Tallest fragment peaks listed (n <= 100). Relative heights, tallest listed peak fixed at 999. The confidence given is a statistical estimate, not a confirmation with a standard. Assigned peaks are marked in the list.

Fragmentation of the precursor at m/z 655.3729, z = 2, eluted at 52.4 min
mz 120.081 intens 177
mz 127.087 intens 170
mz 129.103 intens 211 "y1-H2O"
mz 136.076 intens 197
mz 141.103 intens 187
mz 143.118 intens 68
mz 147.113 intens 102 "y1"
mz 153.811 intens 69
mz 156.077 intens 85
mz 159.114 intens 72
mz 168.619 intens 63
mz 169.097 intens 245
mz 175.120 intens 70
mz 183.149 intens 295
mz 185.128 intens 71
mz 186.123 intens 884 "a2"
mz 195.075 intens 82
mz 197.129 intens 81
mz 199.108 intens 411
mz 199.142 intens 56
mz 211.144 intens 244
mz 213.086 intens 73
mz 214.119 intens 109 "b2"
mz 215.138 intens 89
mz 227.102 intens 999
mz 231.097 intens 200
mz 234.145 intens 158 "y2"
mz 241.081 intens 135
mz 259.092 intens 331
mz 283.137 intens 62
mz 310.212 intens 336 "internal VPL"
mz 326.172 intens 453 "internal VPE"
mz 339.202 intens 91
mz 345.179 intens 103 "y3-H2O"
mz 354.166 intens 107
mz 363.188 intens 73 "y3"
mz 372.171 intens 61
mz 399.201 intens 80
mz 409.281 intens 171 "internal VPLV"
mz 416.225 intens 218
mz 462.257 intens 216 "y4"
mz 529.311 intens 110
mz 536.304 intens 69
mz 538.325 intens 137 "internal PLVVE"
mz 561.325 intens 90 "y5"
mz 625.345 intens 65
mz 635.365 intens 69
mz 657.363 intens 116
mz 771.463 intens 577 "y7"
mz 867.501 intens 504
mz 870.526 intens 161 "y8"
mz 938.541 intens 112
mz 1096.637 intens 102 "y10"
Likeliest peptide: NVPEVPLVVESK (99%)
Formula: C59H100N14O19
Calculated mass: 1308.7289 Da
Mass error: +1.8 ppm
Matched intensity: 39%
Precursor neutral mass: 1308.731 Da
Residues whose order the peaks leave open: N1-V2, P3-E4, P6-L7

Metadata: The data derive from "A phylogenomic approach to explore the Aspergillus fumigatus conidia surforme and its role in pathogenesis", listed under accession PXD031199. Recorded for this sample: material: conidial surface peptides (trypsin shaving); medium: potato dextrose agar. Protein digestion was performed with trypsin. Tandem mass spectra were obtained on Q Exactive HF.